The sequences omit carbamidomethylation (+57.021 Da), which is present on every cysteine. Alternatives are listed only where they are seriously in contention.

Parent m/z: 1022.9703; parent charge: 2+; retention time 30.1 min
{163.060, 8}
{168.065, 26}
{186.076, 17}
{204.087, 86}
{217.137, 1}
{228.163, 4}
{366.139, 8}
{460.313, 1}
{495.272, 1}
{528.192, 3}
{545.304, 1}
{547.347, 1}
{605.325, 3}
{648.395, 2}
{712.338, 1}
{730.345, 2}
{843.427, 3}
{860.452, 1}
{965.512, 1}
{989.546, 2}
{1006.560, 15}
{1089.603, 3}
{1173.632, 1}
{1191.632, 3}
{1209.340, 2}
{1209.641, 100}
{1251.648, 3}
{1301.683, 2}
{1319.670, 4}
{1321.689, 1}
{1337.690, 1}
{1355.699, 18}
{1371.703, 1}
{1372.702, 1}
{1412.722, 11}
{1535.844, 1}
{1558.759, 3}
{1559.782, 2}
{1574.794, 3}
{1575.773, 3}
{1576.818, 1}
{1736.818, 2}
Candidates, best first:
  MLN[Glycan:HexNAc2Hex3Fuc1]TSSLLK (very likely, 90%)
Modifications: an N-glycan of composition HexNAc2Hex3Fuc1 on N3
Molecular formula: C83H145N13O43S
Monoisotopic mass: 2043.9280 Da
Cleavages seen: 4 of 8
Protein: Clusterin (CLU, Q29482)
Position in protein: 352-360
Organism: Equus caballus
Residues the ladder does not order: M1-N3, S6-L8
Peak annotations: HexNAc-2H2O = 168.065, HexNAc-H2O = 186.076, HexNAc = 204.087, a2 = 217.137, HexHexNAc = 366.139, y4 = 460.313, Hex2HexNAc = 528.192, y5 = 547.347, Y1^2 = 605.325, y6 = 648.395, b7-17 = 730.345, b8-17 = 843.427, b8 = 860.452, Y0 = 1006.560, Y1 = 1209.641, Y1+Fuc = 1355.699, Y2 = 1412.722, Y2+Fuc = 1558.759, Y3 = 1574.794, Y4 = 1736.818

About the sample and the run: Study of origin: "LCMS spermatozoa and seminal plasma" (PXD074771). Sample organism: Equus caballus. Conditions of this sample: material: spermatozoa (semen pellet). The digest was prepared with trypsin. How were the spectra acquired? On Q Exactive HF, using HCD.